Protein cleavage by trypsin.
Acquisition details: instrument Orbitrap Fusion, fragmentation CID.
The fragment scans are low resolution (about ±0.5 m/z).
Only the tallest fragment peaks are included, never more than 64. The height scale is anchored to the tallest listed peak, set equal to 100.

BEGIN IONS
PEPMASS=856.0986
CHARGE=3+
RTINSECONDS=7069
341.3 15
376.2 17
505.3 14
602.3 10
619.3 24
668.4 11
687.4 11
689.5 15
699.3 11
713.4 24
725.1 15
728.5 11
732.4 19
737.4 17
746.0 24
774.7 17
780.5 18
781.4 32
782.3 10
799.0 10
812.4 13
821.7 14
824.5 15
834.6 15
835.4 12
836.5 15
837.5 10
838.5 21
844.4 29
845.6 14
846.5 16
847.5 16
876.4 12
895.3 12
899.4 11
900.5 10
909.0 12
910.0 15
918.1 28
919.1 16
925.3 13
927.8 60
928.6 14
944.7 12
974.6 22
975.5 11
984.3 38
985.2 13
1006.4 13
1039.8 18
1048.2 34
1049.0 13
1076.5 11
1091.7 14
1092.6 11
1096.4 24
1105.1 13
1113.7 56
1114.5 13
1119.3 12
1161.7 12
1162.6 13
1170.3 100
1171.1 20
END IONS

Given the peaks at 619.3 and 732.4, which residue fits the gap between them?
The difference is 113.1, which corresponds to leucine or isoleucine (L/I), residue mass 113.1.

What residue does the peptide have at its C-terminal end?
Residue: lysine (K).

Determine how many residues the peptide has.
20 residues.

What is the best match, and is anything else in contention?
NILMQLYEANSEHAGYLNEK[+229.1629]
ID confidence: 0.99

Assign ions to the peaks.
m/z 341.3: b3
m/z 376.2: y1
m/z 505.3: y2
m/z 602.3: y3-NH3
m/z 619.3: y3
m/z 713.4: b6
m/z 732.4: y4
m/z 746.0: y11++
m/z 781.4: y12++
m/z 836.5: b15++
m/z 876.4: b7
m/z 895.3: y5
m/z 918.1: b16++
m/z 927.8: y14++
m/z 974.6: b17++
m/z 984.3: y15++
m/z 1048.2: y16++
m/z 1076.5: b9
m/z 1113.7: y17++
m/z 1170.3: y18++

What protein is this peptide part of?
SPARC-like protein 1 (SPARCL1, Q14515), residues 533 to 552.